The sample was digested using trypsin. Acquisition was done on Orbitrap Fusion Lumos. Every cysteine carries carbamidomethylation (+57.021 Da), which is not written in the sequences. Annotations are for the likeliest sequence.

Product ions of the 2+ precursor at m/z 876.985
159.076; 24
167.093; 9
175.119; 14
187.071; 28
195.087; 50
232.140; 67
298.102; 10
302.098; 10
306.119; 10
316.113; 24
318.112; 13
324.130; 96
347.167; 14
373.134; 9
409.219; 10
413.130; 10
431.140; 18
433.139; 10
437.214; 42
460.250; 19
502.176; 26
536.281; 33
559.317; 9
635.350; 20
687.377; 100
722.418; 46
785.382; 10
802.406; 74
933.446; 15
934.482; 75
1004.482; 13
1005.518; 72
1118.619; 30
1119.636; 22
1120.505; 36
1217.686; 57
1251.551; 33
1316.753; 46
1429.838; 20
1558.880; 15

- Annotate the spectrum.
  324.130 -> b3+, 1217.686 -> y11+, 195.087 -> b2+, 722.418 -> y6+, 1316.753 -> y12+, 437.214 -> b4+, 536.281 -> b5+, 1118.619 -> y10+, 187.071 -> internal-DA, 159.076 -> internal-AS, 635.350 -> b6+, 1429.838 -> y13+, 1558.880 -> y14+, 175.119 -> y1+, 306.119 -> b3-H2O+, 409.219 -> a4+, 167.093 -> a2+

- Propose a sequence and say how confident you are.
  GHEIVVLAPDASLYIR
Assignment confidence: firm

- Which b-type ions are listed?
  b2, b3, b4, b5 and b6.

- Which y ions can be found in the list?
  y1, y6, y10, y11, y12, y13 and y14.

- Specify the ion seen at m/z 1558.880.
  The m/z 1558.880 peak is y14+, meaning the last 14 residues (EIVVLAPDASLYIR), charge 1+.

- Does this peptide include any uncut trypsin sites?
  No missed sites.